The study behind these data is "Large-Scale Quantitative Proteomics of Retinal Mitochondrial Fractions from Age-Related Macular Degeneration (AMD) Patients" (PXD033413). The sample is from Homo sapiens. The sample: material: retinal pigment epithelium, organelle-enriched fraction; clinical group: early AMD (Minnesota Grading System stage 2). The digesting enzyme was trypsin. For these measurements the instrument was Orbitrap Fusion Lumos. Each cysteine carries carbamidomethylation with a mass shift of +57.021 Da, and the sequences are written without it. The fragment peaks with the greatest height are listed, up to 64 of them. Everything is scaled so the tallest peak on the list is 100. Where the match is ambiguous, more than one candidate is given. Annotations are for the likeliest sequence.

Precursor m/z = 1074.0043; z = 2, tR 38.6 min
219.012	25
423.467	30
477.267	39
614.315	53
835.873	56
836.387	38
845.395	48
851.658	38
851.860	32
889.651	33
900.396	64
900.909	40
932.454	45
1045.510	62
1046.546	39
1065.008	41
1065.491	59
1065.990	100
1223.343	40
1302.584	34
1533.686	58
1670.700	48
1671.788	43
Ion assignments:
* 477.267 = y4
* 614.315 = y5
* 845.395 = y7
* 1045.510 = b8
* 1533.686 = b12
* 835.873 = b13(2+)
* 1065.008 = prec-H2O(2+)
* 1065.491 = prec-NH3(2+)
* 1065.990 = prec-NH3(2+) M+1
Sequence: MRECELLLQECAHQTTK (90%)
Theoretical neutral mass: 2145.9969 Da
Precursor mass error: -1.3 ppm
Cleavages seen: 4 of 16
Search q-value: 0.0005
From protein: SEC14-like protein 2 (SEC14L2, O76054)
Position in protein: 125-141
Taxon: Homo sapiens
Precursor neutral mass: 2145.994 Da